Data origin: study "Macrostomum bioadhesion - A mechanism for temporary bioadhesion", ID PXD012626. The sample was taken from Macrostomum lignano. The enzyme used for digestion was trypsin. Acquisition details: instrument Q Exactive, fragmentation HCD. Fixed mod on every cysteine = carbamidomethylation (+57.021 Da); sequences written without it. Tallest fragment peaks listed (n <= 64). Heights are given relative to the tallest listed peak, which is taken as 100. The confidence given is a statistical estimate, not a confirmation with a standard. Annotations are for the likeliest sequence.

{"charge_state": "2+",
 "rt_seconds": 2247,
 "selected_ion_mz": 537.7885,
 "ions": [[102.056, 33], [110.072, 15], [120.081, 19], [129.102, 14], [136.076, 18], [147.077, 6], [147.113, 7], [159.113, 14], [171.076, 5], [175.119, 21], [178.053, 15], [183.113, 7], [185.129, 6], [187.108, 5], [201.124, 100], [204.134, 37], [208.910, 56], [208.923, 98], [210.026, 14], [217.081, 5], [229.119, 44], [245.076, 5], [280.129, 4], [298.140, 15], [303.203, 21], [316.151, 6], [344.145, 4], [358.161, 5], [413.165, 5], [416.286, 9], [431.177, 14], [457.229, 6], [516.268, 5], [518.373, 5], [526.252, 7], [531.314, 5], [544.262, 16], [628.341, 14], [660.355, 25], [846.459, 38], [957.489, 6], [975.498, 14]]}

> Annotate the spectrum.
- 102.06: E immonium
- 129.10: y1-H2O
- 147.11: y1
- 187.11: y2-NH3
- 201.12: a2
- 204.13: y2
- 217.08: int. ES
- 229.12: b2
- 245.08: int. ED
- 298.14: b3-H2O
- 303.20: y3
- 316.15: b3
- 344.15: int. VED
- 358.16: int. EDL
- 416.29: y4
- 431.18: int. SVED
- 457.23: int. VEDL
- 516.27: a5
- 526.25: b5-H2O
- 531.31: y5
- 544.26: b5
- 660.36: y6
- 846.46: y8
- 957.49: y9-H2O
- 975.50: y9

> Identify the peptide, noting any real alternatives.
1. VESVEDLVGK [99%]

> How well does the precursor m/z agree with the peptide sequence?
Referenced to the computed m/z of 537.7875, the error is +1.9 ppm.